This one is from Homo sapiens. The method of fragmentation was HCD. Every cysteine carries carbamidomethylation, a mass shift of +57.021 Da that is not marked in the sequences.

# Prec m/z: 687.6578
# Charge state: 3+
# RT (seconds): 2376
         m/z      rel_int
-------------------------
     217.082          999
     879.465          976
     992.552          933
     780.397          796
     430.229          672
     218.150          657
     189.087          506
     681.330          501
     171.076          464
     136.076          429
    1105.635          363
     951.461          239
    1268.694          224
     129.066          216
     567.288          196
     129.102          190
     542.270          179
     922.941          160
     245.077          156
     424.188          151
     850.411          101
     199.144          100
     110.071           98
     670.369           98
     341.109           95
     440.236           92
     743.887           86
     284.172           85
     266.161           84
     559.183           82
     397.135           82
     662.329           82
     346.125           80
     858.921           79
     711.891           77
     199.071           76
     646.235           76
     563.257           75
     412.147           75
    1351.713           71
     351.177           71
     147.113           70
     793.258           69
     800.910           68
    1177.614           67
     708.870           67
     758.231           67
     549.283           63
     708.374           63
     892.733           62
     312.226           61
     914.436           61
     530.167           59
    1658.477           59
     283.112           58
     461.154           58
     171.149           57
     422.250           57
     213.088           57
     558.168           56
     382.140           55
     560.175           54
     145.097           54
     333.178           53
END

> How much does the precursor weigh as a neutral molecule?
2059.952 Da; that is (m/z − 1.00728) times 3.

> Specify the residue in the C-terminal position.
Lysine (K)

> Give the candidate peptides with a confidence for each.
* TDEDNAM[Oxidation]YLLVVNHPDAK - confident

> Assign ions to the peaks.
217.082 (b2), 879.465 (y8), 992.552 (y9), 780.397 (y7), 430.229 (y4), 218.150 (y2), 189.087 (a2), 681.330 (y6), 136.076 (immonium Y), 1105.635 (y10), 1268.694 (y11), 567.288 (y5), 129.102 (y1-H2O), 922.941 (y16++), 245.077 (internal DE), 424.188 (internal M[Oxidation]YL), 199.144 (internal VV), 110.071 (immonium H), 440.236 (y8++), 743.887 (y13++), 346.125 (b3), 711.891 (y13-CH4SO++), 199.071 (b2-H2O), 646.235 (b6), 351.177 (internal VNH), 147.113 (y1), 793.258 (b7), 800.910 (y14++), 708.870 (y12++ iso1), 549.283 (y5-H2O), 708.374 (y12++), 312.226 (internal LVV), 914.436 (y16-NH3++), 461.154 (b4), 171.149 (internal VV-CO), 213.088 (internal PD), 558.168 (b5-NH3), 382.140 (internal AM[Oxidation]Y), 333.178 (y3)

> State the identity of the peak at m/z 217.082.
The peak at m/z 217.082 is the ion b2, which here means the first 2 residues (TD), charge 1+.